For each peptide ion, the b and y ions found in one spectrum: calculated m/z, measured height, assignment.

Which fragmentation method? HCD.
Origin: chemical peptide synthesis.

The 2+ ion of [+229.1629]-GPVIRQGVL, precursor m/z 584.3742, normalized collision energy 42
<pre>
483.313 100 <b3>
596.397 66 <b4>
287.192 39 <b1>
376.753 35 <b5 2+>
881.557 25 <y8>
469.293 12 <b7 2+>
231.170 10 <y2>
572.352 10 <y5>
132.102 9 <y1>
685.436 9 <y6>
518.827 8 <b8 2+>
384.244 6 <b2>
440.782 6 <b6 2+>
752.498 6 <b5>
441.282 5 <y8 2+>
784.504 4 <y7>
288.192 3 <y3>
416.250 3 <y4>
</pre>

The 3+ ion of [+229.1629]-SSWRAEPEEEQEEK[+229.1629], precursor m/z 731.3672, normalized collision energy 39
<pre>
473.751 100 <b6 2+>
376.276 72 <y1>
505.318 57 <y2>
634.361 49 <y3>
373.711 37 <b4 2+>
586.799 36 <b8 2+>
651.320 35 <b9 2+>
762.419 35 <y4>
715.841 33 <b10 2+>
1246.600 26 <y8>
1020.505 25 <y6>
779.870 22 <b11 2+>
891.462 20 <y5>
844.392 18 <b12 2+>
404.234 16 <b2>
317.202 15 <b1>
590.314 14 <b3>
946.494 14 <b6>
908.913 13 <b13 2+>
623.804 12 <y8 2+>
746.415 10 <b4>
409.230 7 <b5 2+>
894.934 7 <y12 2+>
938.450 7 <y13 2+>
522.277 5 <b7 2+>
1301.632 4 <b9>
817.452 3 <b5>
1149.547 3 <y7>
1430.675 3 <b10>
801.894 2 <y11 2+>
1172.590 2 <b8>
1375.643 2 <y9>
1446.680 2 <y10>
</pre>

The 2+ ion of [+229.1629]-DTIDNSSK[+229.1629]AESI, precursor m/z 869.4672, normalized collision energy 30
<pre>
760.404 100 <b10 2+>
674.356 76 <b4>
345.197 47 <b1>
803.920 45 <b11 2+>
660.364 40 <b8 2+>
695.883 39 <b9 2+>
1064.578 33 <y8>
446.245 25 <b2>
559.329 19 <b3>
1179.605 12 <y9>
788.399 9 <b5>
1393.737 9 <y11>
863.504 7 <y6>
950.536 7 <y7>
776.472 6 <y5>
875.431 6 <b6>
1292.690 5 <y10>
962.463 3 <b7>
219.134 2 <y2>
</pre>

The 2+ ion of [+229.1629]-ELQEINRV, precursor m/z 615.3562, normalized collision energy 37
<pre>
729.398 100 <b4>
600.355 51 <b3>
359.213 50 <b1>
556.817 45 <b7 2+>
472.297 36 <b2>
501.314 36 <y4>
871.500 31 <y7>
842.482 27 <b5>
758.416 15 <y6>
956.525 15 <b6>
274.187 10 <y2>
388.230 9 <y3>
630.357 9 <y5>
118.086 2 <y1>
</pre>

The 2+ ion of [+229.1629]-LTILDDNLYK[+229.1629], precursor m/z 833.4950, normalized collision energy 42
<pre>
343.254 100 <b1>
444.302 99 <b2>
376.276 78 <y1>
539.339 42 <y2>
557.386 39 <b3>
900.524 25 <b6>
766.466 21 <y4>
785.497 21 <b5>
1014.567 17 <b7>
670.470 14 <b4>
652.423 11 <y3>
881.493 11 <y5>
996.520 10 <y6>
1109.604 8 <y7>
1127.651 6 <b8>
1323.736 3 <y9>
1222.688 2 <y8>
1290.714 1 <b9>
</pre>